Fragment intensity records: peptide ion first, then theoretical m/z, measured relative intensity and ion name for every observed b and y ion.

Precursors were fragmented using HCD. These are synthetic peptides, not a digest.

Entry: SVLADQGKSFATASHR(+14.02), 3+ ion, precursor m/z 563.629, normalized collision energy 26
187.108(35) [b2];
189.135(3) [y1];
207.116(1) [y3²⁺];
242.635(1) [y4²⁺];
293.159(6) [y5²⁺];
300.192(12) [b3];
326.194(2) [y2];
328.677(3) [y6²⁺];
371.229(3) [b4];
413.226(9) [y3];
445.728(1) [y8²⁺];
484.263(10) [y4];
486.256(2) [b5];
509.775(2) [y9²⁺];
538.286(7) [y10²⁺];
585.310(16) [y5];
602.315(10) [y11²⁺];
603.312(3) [b12²⁺];
614.314(2) [b6];
656.347(10) [y6];
659.829(30) [y12²⁺];
695.347(62) [y13²⁺];
751.889(100) [y14²⁺];
803.416(3) [y7];
886.463(3) [b9];
890.448(6) [y8];
1033.531(1) [b10];
1075.564(1) [y10];
1104.568(2) [b11]

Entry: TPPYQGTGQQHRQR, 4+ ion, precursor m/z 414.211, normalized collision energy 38
175.119(50) [y1];
199.108(39) [b2];
296.160(30) [b3];
298.672(16) [y4²⁺];
303.178(30) [y2];
362.702(15) [y5²⁺];
426.731(16) [y6²⁺];
455.242(92) [y7²⁺];
459.224(26) [b4];
505.766(31) [y8²⁺];
534.276(100) [y9²⁺];
598.306(17) [y10²⁺];
679.837(36) [y11²⁺]

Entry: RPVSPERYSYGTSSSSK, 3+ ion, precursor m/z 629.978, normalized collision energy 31
147.113(83) [y1];
234.145(65) [y2];
321.177(25) [y3];
353.230(6) [b3];
408.209(13) [y4];
411.733(21) [b7²⁺];
440.262(12) [b4];
495.241(15) [y5];
536.780(10) [b9²⁺];
596.289(8) [y6];
611.789(17) [y11²⁺];
618.312(56) [b10²⁺];
646.823(25) [b11²⁺];
653.310(17) [y7];
666.357(21) [b6];
697.347(37) [b12²⁺];
724.836(8) [y13²⁺];
740.863(48) [b13²⁺];
768.352(12) [y14²⁺];
784.379(75) [b14²⁺];
816.373(15) [y8];
827.895(90) [b15²⁺];
866.413(67) [y16²⁺];
871.411(100) [b16²⁺];
1066.469(13) [y10]

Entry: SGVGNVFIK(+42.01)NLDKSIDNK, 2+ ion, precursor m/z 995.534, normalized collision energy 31
244.129(18) [b3];
261.156(49) [y2];
376.183(16) [y3];
415.194(15) [b5];
514.262(45) [b6];
576.299(36) [y5];
704.394(37) [y6];
738.906(11) [y12²⁺];
819.421(16) [y7];
873.973(35) [y15²⁺];
932.505(16) [y8];
1046.548(48) [y9];
1216.653(100) [y10];
1329.737(62) [y11];
1476.806(83) [y12]

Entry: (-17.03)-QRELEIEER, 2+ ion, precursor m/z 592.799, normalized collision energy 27
175.119(34) [y1];
268.140(18) [b2];
304.162(100) [y2];
397.183(6) [b3];
433.204(10) [y3];
510.267(2) [b4];
546.288(20) [y4];
639.310(14) [b5];
675.331(8) [y5];
752.394(6) [b6];
788.415(6) [y6];
881.436(40) [b7];
917.457(8) [y7];
1010.479(12) [b8]